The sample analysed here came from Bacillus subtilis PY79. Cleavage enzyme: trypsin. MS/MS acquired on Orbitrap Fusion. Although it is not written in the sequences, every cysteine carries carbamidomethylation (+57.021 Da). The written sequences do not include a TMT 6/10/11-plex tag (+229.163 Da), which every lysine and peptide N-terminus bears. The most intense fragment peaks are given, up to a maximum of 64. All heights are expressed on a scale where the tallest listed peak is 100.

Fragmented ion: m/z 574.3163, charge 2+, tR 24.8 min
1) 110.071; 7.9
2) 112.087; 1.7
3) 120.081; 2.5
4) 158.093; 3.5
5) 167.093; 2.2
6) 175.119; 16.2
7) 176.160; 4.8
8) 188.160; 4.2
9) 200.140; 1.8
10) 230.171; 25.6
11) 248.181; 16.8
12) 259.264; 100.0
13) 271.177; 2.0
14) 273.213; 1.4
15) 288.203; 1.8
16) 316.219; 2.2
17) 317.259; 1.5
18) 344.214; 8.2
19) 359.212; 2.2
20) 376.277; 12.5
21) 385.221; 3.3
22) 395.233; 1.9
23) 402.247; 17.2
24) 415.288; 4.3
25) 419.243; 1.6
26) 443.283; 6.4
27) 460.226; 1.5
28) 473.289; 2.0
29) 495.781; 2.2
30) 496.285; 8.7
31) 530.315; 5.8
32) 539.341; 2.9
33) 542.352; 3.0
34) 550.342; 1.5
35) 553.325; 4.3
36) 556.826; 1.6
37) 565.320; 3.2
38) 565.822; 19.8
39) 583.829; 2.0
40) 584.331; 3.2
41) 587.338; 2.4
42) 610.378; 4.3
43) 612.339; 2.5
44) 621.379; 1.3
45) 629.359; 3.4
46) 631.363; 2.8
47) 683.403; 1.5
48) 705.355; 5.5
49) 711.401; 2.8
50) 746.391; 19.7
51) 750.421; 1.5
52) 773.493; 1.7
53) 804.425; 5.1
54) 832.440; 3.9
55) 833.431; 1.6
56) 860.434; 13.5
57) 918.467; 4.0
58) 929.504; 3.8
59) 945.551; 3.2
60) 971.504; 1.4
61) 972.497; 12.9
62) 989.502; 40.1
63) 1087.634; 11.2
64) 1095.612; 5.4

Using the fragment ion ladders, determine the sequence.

Precursor: m/z 574.3163; charge: 2+; neutral mass: 1146.618 Da.

y ladder as read from the C-terminus, with water plus a proton (19.018) as the base:
y1 175.119: +156.101 = R
y2 288.203: +113.084 = L/I
y3 402.247: +114.044 = N
y(n) 705.355: +303.108 = a gap that this step does not resolve
y(n) 804.425: +99.070 = V
Spacing between the final y ion and MH+: 343.20 = N with the terminal +229.16

Stepping through the b ions from the N-terminus, beginning from a proton (1.007):
b1 344.214: +343.207 = N with the terminal +229.16
b2 443.283: +99.069 = V
b3 530.315: +87.032 = S
b4 631.363: +101.048 = T
b5 746.391: +115.028 = D
b6 860.434: +114.043 = N
Spacing between the final b ion and MH+ minus water: 269.18 = a gap (could be L/I + R, in either order)

We match the spectrum to NVSTDNLR, calculated mass 1146.620 Da. These steps cannot tell L from I.

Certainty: 99%
What each peak is:
* 175.12 = y1
* 288.20 = y2
* 402.25 = y3
* 705.36 = y6
* 804.43 = y7
* 344.21 = b1
* 443.28 = b2
* 530.32 = b3
* 631.36 = b4
* 746.39 = b5
* 860.43 = b6
* 158.09 = y1-NH3
* 271.18 = y2-NH3
* 385.22 = y3-NH3
* 316.22 = a1
* 415.29 = a2
* 832.44 = a6
* 112.09 = R-NH3 immonium
* 230.17 = whole tag